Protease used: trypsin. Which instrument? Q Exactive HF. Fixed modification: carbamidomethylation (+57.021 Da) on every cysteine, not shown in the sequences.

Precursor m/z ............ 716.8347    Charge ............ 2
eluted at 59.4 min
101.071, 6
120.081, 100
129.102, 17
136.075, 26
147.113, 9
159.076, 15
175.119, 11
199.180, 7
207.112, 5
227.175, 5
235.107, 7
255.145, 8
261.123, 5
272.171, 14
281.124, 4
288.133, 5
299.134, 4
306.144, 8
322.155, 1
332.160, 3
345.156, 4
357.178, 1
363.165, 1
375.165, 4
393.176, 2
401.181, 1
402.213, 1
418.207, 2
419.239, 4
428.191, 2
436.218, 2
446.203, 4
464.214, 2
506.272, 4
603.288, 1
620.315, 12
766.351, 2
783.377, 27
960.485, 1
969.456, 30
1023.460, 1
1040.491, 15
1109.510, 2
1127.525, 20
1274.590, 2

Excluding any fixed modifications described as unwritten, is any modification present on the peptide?
None to report.

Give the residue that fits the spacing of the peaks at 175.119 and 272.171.
The gap equals 97.052 and corresponds to proline (P), which has a residue mass of 97.053.

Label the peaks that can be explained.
[(175.119, "y1 +R"), (272.171, "y2 +P"), (419.239, "y3 +F"), (506.272, "y4 +S"), (620.315, "y5 +N"), (783.377, "y6 +Y"), (969.456, "y7 +W"), (1040.491, "y8 +A"), (1127.525, "y9 +S"), (1274.590, "y10 +F"), (159.076, "b2 +TG"), (306.144, "b3 +F"), (393.176, "b4 +S"), (464.214, "b5 +A"), (255.145, "y2-NH3"), (402.213, "y3-NH3"), (603.288, "y5-NH3"), (766.351, "y6-NH3"), (1023.460, "y8-NH3"), (1109.510, "y9-H2O"), (288.133, "b3-H2O"), (375.165, "b4-H2O"), (446.203, "b5-H2O"), (436.218, "a5"), (207.112, "int(FS-CO)"), (235.107, "int(FS)"), (332.160, "int(SFP)"), (345.156, "int(SAW)"), (363.165, "int(GFSA)"), (120.081, "F immonium"), (136.075, "Y immonium")]

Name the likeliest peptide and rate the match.
  TGFSAWYNSFPR, probability 99%